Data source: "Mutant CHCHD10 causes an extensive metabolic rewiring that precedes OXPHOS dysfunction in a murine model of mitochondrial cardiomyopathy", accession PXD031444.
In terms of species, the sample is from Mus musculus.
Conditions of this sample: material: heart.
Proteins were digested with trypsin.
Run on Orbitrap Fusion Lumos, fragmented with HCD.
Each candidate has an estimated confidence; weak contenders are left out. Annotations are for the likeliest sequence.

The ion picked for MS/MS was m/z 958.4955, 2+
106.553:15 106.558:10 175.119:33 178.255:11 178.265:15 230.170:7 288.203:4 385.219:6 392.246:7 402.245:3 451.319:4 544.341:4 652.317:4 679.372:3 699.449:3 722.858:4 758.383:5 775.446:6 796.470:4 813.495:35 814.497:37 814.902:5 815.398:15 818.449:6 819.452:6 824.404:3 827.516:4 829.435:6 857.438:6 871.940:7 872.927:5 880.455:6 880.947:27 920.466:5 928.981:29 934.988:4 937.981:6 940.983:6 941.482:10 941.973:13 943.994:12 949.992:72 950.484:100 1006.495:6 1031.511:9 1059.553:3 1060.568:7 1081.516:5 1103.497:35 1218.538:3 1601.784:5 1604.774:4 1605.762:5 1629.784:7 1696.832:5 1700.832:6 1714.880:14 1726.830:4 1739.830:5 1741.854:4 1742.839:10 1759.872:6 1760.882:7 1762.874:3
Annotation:
- y1 +R, 175.12
- y2 +L, 288.20
- y3 +N, 402.25
- y6 +ILA, 699.45
- y7 +N, 813.50
- y9 +MD, 1059.55
- b1 +(+304.21)-S, 392.25
- b5, 857.44
- b7 +MD, 1103.50
- b13, 1741.85
- y3-17, 385.22
- y7-17, 796.47
- a5, 829.44
- precursor-17^2, 949.99
Peptide: (+304.21)-SLNSEMDNILANLR plus a sodium ion in place of a proton (+21.982 Da), site not determined
Confidence in the match: strong, 90%
Species: Mus musculus | Precursor neutral mass: 1914.976 Da